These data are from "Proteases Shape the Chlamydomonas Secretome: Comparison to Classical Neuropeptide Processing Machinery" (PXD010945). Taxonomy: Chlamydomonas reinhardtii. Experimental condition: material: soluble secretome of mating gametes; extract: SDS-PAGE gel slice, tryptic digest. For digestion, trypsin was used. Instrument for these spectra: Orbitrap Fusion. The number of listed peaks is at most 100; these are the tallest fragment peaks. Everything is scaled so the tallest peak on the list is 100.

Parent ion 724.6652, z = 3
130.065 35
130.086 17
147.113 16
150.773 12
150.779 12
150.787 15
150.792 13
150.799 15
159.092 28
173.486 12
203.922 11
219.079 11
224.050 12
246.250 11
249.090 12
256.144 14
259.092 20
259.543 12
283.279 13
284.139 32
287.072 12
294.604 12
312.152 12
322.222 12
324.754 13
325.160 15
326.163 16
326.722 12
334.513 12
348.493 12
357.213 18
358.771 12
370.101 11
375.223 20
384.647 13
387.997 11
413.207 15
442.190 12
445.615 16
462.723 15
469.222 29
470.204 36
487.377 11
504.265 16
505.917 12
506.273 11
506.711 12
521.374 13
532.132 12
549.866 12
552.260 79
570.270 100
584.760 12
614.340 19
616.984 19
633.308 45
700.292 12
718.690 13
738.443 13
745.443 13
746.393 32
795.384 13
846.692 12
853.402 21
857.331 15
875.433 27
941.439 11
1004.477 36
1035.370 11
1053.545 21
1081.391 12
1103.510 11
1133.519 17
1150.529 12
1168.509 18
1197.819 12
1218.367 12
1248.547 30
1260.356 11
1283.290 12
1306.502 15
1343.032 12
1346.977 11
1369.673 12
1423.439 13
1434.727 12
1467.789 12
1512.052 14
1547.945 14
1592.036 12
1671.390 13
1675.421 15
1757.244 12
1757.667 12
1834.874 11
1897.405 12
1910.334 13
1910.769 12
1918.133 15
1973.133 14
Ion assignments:
- 130.086: y1-NH3
- 147.113: y1
- 159.092: immonium W
- 325.160: b6-H2O++
- 357.213: y3-H2O
- 375.223: y3
- 462.723: b8++
- 469.222: b4
- 470.204: internal PWAD
- 504.265: y4
- 506.273: b5-CH4SO
- 552.260: b5-H2O
- 570.270: b5
- 584.760: b10++
- 633.308: y5
- 746.393: y6
- 853.402: b7
- 875.433: y7
- 1004.477: y8
- 1133.519: y9
- 1168.509: b10
- 1248.547: y10
Possible identities:
  HM[Oxidation]ALTPWADEEEIEEEVK	0.99
Chemical formula: C94H142N22O35S
Monoisotopic mass: 2170.9729 Da
Bond coverage: 12 of 17
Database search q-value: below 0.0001
Neutral mass: 2170.974 Da
Order taken from the database: H1-L4, P6-W7, E16-V17